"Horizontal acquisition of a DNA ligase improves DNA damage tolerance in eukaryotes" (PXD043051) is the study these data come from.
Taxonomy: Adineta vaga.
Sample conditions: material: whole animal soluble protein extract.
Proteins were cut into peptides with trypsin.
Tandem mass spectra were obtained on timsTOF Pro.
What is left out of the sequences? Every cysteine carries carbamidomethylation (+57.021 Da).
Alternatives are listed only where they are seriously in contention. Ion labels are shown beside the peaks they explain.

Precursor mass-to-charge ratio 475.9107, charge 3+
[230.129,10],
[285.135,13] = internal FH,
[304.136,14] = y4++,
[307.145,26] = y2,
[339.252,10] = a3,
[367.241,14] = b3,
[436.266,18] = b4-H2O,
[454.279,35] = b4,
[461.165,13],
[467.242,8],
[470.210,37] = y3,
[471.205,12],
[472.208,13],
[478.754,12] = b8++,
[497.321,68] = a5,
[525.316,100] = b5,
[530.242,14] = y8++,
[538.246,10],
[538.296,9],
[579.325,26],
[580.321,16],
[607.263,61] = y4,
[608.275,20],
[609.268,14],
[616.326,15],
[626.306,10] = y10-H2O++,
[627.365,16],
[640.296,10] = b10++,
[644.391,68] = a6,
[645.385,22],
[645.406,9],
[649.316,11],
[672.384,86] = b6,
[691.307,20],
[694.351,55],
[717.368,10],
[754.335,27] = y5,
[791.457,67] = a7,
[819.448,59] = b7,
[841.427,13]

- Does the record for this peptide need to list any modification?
  No, there is none to report.

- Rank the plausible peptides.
  RPLSAFFHYCK
Match confidence: 99%

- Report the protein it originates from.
  HMG box domain-containing protein (EDS130_LOCUS10704, A0A814AX72, Adineta ricciae), residues 170 to 180; it is shared, with other genes numbering 14.

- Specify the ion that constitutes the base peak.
  m/z 525.316 corresponds to b5, i.e. the first 5 residues (RPLSA), charge 1+.

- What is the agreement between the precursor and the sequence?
  Calculated m/z 475.9081 implies an error of +5.6 ppm.